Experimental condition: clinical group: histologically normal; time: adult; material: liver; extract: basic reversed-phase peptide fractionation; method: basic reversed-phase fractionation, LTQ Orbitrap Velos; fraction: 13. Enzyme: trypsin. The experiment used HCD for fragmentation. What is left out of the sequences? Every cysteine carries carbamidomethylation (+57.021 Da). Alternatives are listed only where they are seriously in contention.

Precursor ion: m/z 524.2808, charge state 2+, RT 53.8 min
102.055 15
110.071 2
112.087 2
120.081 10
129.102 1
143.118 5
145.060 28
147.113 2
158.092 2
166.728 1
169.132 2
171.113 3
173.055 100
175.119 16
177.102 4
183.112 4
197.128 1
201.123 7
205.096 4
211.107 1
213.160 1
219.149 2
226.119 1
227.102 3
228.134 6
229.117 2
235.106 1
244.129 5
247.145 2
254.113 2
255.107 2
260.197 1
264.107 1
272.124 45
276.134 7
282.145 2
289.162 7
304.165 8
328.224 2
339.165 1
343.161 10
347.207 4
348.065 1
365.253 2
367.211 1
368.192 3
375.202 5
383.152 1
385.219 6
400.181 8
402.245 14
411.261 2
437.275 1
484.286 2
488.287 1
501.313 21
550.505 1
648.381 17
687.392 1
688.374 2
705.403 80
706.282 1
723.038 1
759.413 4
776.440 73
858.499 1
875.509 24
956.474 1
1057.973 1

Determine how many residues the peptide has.
The peptide is 9 residues long.

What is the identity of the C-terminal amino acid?
Residue: arginine (R).

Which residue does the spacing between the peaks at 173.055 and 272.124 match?
With a residue mass of 99.068, valine (V) matches the gap of 99.069.

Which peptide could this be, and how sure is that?
[Carbamyl]-EVAGFVLNR
Est. probability: 99%

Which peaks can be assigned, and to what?
102.055 = E immonium, 112.087 = R-NH3 immonium, 120.081 = F immonium, 143.118 = int. VA-CO, 145.060 = a1, 158.092 = y1-NH3, 171.113 = int. VA, 173.055 = b1, 175.119 = y1, 177.102 = int. GF-CO, 205.096 = int. GF, 213.160 = int. VL, 219.149 = int. FV-CO, 228.134 = int. LN, 244.129 = a2, 247.145 = int. FV, 254.113 = b2-H2O, 272.124 = b2, 276.134 = int. AGF, 289.162 = y2, 304.165 = int. GFV, 343.161 = b3, 375.202 = int. VAGF, 385.219 = y3-NH3, 400.181 = b4, 402.245 = y3, 484.286 = y4-NH3, 501.313 = y4, 648.381 = y5, 688.374 = y6-NH3, 705.403 = y6, 776.440 = y7, 875.509 = y8

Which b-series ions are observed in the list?
b1, b2, b3 and b4.

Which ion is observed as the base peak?
Peak at m/z 173.055, assigned b1: the first residue (E), charge 1+.

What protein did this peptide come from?
Lambda-crystallin homolog (CRYL1, Q9Y2S2), residues 189 to 197.